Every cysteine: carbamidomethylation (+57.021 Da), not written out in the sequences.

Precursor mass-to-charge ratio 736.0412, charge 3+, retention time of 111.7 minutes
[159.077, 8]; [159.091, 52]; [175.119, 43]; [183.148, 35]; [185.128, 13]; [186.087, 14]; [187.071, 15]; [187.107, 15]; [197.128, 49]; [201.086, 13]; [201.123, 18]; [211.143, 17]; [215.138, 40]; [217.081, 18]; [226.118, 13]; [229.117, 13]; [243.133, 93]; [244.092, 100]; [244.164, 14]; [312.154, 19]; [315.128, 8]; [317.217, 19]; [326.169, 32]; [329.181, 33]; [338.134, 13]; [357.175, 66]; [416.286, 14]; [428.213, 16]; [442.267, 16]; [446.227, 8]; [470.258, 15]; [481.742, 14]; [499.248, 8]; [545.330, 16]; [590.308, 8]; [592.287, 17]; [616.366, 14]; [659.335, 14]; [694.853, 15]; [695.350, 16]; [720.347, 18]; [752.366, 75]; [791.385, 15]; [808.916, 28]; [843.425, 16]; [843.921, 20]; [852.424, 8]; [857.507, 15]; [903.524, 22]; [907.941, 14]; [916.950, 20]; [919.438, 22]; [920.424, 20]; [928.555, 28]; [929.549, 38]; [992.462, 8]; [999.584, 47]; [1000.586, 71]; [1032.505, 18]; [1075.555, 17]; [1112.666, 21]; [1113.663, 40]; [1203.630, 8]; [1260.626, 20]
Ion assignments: y5 (590.31); b7^2+ (446.23); b8^2+ (481.74); b9 (1075.56); b10 (1203.63); b11 (1260.63); b12^2+ (659.34); b13^2+ (694.85); b14^2+ (752.37); b15^2+ (808.92); b16^2+ (852.42); b17^2+ (916.95); y2-H2O (243.13); b16-H2O^2+ (843.43); b16-NH3^2+ (843.92); b17-H2O^2+ (907.94); int(GGA) (186.09); int(DAIQ) (428.21); imm(W) (159.09); b13^2+ isotope (695.35)
Top candidate: KPQWVHDAIQGGADISELEI
Posterior probability: 99%
PTMs: none | Calculated mass: 2205.1066 Da | Mass error: -2.2 ppm | Matched intensity: 30% | Bonds covered: 11 of 19 | Protein match: DNA-binding protein, H-NS family (SPO0367, Q5LXF9) | Organism: Ruegeria pomeroyi | Residues whose order the peaks leave open: K1-D7, L18-I20
Further peaks fit a co-eluting peptide: GGEIIAAQLAEVGIK (2+, m/z 734.92): b3 (244.09); y3 (317.22); b4 (357.18); y4 (416.29); b5 (470.26); y5 (545.33); y6 (616.37); y8 (857.51); y10 (999.58); y11 (1112.67)

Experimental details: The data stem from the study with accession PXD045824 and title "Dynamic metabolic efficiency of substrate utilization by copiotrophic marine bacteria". The study's record names Alteromonas macleodii and Ruegeria pomeroyi DSS-3. Conditions of this sample: strain: DSS-3; material: cells; medium: acetate. Proteins were subjected to digestion with trypsin. MS used: Orbitrap Fusion.